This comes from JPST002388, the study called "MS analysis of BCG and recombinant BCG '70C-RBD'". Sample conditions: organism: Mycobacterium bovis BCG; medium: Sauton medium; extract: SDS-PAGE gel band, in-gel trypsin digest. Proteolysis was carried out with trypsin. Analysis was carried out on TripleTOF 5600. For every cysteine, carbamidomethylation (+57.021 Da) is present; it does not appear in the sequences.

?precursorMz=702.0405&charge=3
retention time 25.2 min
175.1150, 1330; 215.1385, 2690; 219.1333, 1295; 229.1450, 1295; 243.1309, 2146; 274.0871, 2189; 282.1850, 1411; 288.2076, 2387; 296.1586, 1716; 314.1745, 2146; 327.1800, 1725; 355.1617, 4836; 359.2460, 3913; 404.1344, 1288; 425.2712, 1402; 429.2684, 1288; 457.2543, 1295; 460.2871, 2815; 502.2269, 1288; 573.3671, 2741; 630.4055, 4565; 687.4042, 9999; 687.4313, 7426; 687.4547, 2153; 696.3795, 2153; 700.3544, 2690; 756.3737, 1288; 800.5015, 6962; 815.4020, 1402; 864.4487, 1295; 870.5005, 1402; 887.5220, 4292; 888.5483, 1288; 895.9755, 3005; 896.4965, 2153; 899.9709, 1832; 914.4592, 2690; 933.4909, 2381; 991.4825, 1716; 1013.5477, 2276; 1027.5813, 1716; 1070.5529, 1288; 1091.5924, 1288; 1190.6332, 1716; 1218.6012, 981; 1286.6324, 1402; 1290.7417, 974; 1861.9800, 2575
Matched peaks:
288.2076	y2
359.2460	y3
460.2871	y4
573.3671	y5
630.4055	y6
687.4042	y7
800.5015	y8
887.5220	y9
1091.5924	y11
1190.6332	y12
895.9755	y18++
1861.9800	y19
243.1309	b2
314.1745	b3
815.4020	b8
914.4592	b9
1013.5477	b10
1070.5529	b11
870.5005	y9-NH3
296.1586	b3-H2O
1286.6324	b13-H2O
215.1385	a2
696.3795	prec-NH3+++
355.1617	int. PGAE
502.2269	int. PGAEF
Matches:
1) ELAPGAEFVVGM[Oxidation]SLGGLTAIR - high
PTMs: oxidation on M12; Elemental formula: C93H154N24O29S; Calculated mass: 2103.1034 Da; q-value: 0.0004; Precursor neutral mass: 2103.100 Da; Order not fixed by the main ion series: E1-L2, P4-F8, I20-R21